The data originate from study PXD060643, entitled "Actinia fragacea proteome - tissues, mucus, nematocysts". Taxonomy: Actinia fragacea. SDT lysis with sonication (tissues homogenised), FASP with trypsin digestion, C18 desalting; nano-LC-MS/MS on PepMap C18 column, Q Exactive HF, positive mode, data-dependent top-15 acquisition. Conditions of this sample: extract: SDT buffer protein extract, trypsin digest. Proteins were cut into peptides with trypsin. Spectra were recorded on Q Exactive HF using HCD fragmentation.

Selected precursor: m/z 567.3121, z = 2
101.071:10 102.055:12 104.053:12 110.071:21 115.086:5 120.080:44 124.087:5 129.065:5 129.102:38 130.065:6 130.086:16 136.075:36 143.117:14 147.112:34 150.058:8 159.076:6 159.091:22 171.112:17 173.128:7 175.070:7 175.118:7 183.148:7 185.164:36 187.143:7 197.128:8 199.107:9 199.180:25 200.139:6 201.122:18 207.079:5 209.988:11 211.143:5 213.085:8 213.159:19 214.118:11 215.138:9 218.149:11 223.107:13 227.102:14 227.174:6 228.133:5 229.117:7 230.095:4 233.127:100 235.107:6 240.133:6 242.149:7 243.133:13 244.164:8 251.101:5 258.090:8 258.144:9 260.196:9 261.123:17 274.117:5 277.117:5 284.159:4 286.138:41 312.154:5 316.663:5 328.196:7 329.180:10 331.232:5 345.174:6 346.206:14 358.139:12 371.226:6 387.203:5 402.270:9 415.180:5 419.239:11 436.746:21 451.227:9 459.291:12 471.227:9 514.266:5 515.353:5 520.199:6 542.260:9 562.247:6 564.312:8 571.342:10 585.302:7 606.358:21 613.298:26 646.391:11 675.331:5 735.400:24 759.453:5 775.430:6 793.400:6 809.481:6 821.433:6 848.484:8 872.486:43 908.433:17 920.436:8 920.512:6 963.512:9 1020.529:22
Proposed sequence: LGDLEFIQAK (prob. 0.99)
Mass error: -2.8 ppm; Bonds covered: 9 of 9; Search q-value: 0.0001; Peptide ends: one end was not made by the enzyme; Stretches of unproven order: none
Peak identities: 147.112 y1, 218.149 y2, 346.206 y3, 459.291 y4, 606.358 y5, 735.400 y6, 848.484 y7, 963.512 y8, 1020.529 y9, 171.112 b2, 286.138 b3, 675.331 b6, 129.102 y1-H2O, 130.086 y1-NH3, 200.139 y2-H2O, 201.122 y2-NH3, 328.196 y3-H2O, 329.180 y3-NH3, 143.117 a2, 258.144 a3, 415.180 int. GDLE, 101.071 imm. Q, 102.055 imm. E, 120.080 imm. F